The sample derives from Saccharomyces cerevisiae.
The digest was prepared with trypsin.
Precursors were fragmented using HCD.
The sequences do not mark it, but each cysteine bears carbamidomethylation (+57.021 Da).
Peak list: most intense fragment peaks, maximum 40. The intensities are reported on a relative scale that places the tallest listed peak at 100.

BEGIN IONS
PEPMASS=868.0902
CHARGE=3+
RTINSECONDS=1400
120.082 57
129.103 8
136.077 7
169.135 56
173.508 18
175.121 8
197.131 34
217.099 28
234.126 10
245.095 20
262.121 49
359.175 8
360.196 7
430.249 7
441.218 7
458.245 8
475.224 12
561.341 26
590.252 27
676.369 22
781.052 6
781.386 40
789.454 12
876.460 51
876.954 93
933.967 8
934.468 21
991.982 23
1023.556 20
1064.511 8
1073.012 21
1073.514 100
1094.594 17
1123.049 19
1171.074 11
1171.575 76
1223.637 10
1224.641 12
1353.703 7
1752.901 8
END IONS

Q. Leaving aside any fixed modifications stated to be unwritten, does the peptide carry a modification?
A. None to report.

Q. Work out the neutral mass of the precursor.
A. Computed: 2601.249 Da. Method: (m/z − 1.00728) × 3.

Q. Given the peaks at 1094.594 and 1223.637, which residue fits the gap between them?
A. That is a gap of 129.043, so it matches glutamate (E) (residue mass 129.043).

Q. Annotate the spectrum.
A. 175.121 y1 | 561.341 y5 | 676.369 y6 | 789.454 y7 | 1023.556 y9 | 1094.594 y10 | 1223.637 y11 | 876.460 y16^2 | 933.967 y17^2 | 1073.012 y19^2 | 1171.074 y21^2 | 781.052 y21^3 | 262.121 b2 | 359.175 b3 | 458.245 b4 | 245.095 b2-NH3 | 441.218 b4-NH3 | 234.126 a2 | 430.249 a4 | 360.196 int. PVY | 475.224 int. PVYD | 590.252 int. PVYDD | 120.082 immonium F | 136.077 immonium Y | 1224.641 y11 iso1

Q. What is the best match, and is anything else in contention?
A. {"FNPVYDDPSTDKEAFSLDSSVIR": "99%"}